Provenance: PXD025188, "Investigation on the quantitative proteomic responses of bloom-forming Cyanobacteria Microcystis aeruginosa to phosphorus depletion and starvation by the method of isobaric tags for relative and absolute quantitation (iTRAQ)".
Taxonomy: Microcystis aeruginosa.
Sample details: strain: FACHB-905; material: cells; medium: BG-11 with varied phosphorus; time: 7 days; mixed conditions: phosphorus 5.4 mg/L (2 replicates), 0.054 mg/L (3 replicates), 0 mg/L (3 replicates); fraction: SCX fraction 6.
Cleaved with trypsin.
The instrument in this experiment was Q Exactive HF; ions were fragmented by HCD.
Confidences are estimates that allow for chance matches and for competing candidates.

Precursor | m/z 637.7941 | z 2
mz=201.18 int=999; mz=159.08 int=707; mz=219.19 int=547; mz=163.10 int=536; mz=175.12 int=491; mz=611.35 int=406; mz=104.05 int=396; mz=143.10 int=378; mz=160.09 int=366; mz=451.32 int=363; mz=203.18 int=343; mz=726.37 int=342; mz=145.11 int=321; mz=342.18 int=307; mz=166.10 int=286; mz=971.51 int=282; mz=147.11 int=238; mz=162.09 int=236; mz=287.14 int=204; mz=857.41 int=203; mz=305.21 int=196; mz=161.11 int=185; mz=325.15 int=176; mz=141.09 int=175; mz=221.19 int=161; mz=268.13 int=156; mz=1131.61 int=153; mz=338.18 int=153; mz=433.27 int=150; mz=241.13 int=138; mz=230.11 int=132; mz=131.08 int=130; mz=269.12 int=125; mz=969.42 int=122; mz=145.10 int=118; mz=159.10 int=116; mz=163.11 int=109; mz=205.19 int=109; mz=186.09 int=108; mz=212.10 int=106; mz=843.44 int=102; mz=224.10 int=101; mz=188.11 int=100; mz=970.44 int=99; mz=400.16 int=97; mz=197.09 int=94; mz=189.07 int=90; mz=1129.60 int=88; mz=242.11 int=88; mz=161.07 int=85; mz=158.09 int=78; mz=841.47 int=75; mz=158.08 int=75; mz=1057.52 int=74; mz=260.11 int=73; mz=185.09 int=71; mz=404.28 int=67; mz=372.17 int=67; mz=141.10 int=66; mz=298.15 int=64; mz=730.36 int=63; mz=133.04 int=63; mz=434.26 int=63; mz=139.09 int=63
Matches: {"TGAGMMDC[Carbamidomethyl]K[iTRAQ8plex]": "confident"}
Modified residues: carbamidomethylation on C8 and an iTRAQ 8-plex tag on K9
Formula: C43[13C]7H87N14[15N]O17S3
Mass error: -2.8 ppm
Explained intensity: 30%
Bond coverage: 7 of 8
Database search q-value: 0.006
Measured neutral mass: 1273.574 Da
Order taken from the database: T1-G2
Labelled peaks: 451.32 = y1; 611.35 = y2; 726.37 = y3; 857.41 = y4; 159.08 = b2; 230.11 = b3; 287.14 = b4; 970.44 = y5-18; 212.10 = b3-18; 269.12 = b4-18; 400.16 = b5-18; 131.08 = a2; 186.09 = int GAG; 260.11 = int AGM; 104.05 = imm(M); 133.04 = imm(C(cam)); 305.21 = whole tag